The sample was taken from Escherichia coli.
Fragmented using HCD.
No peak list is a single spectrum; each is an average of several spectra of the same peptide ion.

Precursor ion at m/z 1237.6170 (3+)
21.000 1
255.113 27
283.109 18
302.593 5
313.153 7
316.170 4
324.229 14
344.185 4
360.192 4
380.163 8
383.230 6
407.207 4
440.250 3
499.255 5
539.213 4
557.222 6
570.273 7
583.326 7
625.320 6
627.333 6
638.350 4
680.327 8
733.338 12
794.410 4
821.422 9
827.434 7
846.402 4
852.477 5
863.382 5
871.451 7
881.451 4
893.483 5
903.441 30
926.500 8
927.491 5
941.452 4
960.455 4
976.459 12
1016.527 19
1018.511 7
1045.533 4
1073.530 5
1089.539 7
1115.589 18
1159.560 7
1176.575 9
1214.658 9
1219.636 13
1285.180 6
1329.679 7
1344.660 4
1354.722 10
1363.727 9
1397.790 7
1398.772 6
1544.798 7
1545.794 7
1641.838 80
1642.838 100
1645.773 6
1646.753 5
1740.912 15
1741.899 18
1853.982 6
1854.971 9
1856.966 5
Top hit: ALMMSTN(deam)N(deam)ILSPAN(deam)GEPIIVPSQDVVLGLYYMTR [good, 90%]
Formula: C164H264N38O53S3
Intensity explained: 56%
Cleavages seen: 13 of 33
Organism: Escherichia coli
Order not shown by the fragments: A1-M3, M4-I18, S22-Q23, G28-L29, M32-R34
Peaks accounted for: 1642.838 -> y14 M+1, 1641.838 -> y14, 903.441 -> y7, 1016.527 -> y8, 1741.899 -> y15 M+1, 1115.589 -> y9, 1740.912 -> y15, 324.229 -> internal PII, 733.338 -> y5, 1854.971 -> y16 M+1, 1214.658 -> y10, 821.422 -> y14^2, 1329.679 -> y11, 1545.794 -> y13 M+1, 570.273 -> y4, 1544.798 -> y13, 313.153 -> internal PSQ, 1853.982 -> y16, 927.491 -> y16^2, 316.170 -> b3, 407.207 -> y3